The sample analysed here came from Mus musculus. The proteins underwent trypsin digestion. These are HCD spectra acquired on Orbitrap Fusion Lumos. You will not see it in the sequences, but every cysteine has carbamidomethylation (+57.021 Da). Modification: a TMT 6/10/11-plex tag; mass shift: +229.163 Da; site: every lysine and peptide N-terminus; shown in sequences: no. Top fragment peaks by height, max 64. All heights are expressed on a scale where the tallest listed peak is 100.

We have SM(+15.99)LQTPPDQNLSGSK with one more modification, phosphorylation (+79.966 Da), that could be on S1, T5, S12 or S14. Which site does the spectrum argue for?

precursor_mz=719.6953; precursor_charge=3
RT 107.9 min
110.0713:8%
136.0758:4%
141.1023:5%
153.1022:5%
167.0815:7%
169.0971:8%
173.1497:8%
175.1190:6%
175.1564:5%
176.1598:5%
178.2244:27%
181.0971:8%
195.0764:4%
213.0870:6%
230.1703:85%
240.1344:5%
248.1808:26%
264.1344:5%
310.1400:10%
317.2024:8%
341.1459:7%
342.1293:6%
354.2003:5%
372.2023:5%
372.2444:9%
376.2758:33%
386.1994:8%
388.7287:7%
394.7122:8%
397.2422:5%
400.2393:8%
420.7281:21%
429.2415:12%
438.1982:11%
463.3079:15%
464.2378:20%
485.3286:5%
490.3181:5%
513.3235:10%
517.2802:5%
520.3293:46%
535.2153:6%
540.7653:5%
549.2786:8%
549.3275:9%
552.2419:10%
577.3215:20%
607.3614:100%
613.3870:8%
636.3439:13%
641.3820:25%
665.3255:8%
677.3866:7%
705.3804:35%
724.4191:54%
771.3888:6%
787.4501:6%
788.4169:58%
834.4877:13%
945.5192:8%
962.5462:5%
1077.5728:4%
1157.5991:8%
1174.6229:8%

The ions b2 at 464.2378, b3 at 577.3215 and b4 at 705.3804 fit T5 and not S1. When tested against y4 at 607.3614, y10 2+ at 636.3439 and y6 at 834.4877, the placement at T5 holds and the placement at S12 does not. A fit to y2 at 463.3079, y3 at 520.3293 and y4 at 607.3614 is obtained with T5 and not with S14. The modified residue is T5: SM(+15.99)LQT(+79.97)PPDQNLSGSK.

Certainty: very high, 99%
Ions assigned:
213.0870 → int. PD
230.1703 → tag ion
310.1400 → int. PPD
317.2024 → b1
341.1459 → int. PDQ
376.2758 → y1
400.2393 → b2-CH4SO
438.1982 → int. PPDQ
463.3079 → y2
464.2378 → b2
513.3235 → b3-CH4SO
520.3293 → y3
549.3275 → a3
552.2419 → int. PPDQN
577.3215 → b3
607.3614 → y4
636.3439 → y10 2+
641.3820 → b4-CH4SO
665.3255 → int. PPDQNL
677.3866 → a4
705.3804 → b4
788.4169 → b5-H3PO4
834.4877 → y6
945.5192 → y7-NH3
962.5462 → y7
1077.5728 → y8
1157.5991 → y9-NH3
1174.6229 → y9